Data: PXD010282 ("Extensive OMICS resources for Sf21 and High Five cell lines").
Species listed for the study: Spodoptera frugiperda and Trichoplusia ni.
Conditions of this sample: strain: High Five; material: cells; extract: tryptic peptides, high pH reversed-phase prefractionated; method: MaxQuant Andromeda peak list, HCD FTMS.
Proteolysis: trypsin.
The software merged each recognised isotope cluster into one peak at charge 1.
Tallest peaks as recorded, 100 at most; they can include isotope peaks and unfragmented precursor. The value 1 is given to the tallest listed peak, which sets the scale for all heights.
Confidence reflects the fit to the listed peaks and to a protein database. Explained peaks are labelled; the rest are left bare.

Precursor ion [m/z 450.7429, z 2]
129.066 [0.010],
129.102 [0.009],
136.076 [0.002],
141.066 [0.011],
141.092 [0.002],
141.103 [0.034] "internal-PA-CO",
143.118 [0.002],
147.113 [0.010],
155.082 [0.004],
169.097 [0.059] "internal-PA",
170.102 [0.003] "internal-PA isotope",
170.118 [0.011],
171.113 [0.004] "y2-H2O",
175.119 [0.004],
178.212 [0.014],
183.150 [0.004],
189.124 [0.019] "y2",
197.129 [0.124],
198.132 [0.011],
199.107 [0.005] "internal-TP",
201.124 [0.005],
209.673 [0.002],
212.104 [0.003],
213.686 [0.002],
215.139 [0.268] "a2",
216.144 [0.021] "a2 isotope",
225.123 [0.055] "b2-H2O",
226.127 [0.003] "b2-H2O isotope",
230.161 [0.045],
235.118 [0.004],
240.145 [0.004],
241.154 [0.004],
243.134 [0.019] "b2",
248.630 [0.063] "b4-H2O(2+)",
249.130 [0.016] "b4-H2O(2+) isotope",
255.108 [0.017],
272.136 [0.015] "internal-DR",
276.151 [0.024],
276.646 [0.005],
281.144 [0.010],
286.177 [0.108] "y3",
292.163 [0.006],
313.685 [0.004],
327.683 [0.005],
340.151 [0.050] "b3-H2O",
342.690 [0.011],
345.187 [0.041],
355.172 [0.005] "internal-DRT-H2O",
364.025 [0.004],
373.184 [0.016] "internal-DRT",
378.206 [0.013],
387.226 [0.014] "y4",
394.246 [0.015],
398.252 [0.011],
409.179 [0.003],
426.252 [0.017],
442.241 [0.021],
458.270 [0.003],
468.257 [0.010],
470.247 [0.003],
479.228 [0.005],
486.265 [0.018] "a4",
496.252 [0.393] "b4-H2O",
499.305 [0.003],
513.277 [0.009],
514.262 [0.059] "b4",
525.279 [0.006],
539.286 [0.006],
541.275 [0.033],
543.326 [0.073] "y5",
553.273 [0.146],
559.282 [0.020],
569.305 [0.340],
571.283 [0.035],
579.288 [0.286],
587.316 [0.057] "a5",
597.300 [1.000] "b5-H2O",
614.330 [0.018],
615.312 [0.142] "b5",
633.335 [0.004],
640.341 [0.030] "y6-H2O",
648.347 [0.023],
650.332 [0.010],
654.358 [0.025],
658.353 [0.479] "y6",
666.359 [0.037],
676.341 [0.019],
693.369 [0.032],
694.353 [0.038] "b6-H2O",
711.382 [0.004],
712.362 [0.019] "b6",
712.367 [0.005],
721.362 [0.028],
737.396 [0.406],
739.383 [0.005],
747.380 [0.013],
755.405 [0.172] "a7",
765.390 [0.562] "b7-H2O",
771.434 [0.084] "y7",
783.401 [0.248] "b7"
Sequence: ELDRTPAV
Reliability: 99%
Mods: none; Formula: C38H65N11O14; Calculated monoisotopic mass: 899.4712 Da; Precursor error: +0.0 ppm; Intensity explained: 67%; Bonds covered: 7 of 7; Measured neutral mass: 899.471 Da; Order not fixed by the main ion series: none